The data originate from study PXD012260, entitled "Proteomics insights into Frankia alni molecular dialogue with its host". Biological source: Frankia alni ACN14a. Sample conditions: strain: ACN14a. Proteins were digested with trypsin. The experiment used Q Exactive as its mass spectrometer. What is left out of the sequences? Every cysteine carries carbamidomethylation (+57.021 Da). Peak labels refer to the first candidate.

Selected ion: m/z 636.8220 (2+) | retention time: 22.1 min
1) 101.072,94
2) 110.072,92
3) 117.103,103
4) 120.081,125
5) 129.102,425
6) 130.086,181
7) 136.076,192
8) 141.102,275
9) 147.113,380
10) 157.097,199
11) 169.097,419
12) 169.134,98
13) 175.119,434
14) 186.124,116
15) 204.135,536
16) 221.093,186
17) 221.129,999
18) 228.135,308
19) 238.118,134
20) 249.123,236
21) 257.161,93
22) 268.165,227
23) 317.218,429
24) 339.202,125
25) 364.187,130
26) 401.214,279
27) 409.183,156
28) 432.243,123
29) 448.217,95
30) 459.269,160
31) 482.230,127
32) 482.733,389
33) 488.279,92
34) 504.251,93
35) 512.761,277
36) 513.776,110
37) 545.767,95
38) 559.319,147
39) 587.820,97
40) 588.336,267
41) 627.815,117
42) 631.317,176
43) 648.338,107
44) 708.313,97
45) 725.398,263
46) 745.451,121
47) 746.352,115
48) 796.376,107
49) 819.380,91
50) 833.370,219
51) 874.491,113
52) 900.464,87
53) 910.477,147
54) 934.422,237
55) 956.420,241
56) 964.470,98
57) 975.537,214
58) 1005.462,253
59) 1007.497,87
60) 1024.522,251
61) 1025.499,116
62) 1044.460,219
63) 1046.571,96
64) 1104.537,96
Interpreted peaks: 101.072 imm(Q); 110.072 imm(H); 120.081 imm(F); 129.102 y1-H2O; 130.086 y1-NH3; 147.113 y1; 186.124 y2-H2O; 204.135 y2; 221.129 a2; 249.123 b2; 317.218 y3; 409.183 internal-HGVD; 432.243 y4; 504.251 y10-NH3 2+; 512.761 y10 2+; 588.336 y6; 627.815 parent-H2O 2+; 725.398 y7; 910.477 y9; 956.420 b9; 1007.497 y10-NH3; 1024.522 y10
Rank 1: TFNGQHGVDLGK - confident
Calculated monoisotopic mass: 1271.6258 Da; Intensity explained: 44%; Cleavages seen: 8 of 11; From protein: Chaperone protein DnaK (dnaK, Q0RBC4); Residues: 215-226; Organism: Frankia alni; Observed mass: 1271.629 Da; Order taken from the database: T1-F2, G4-Q5, G7-V8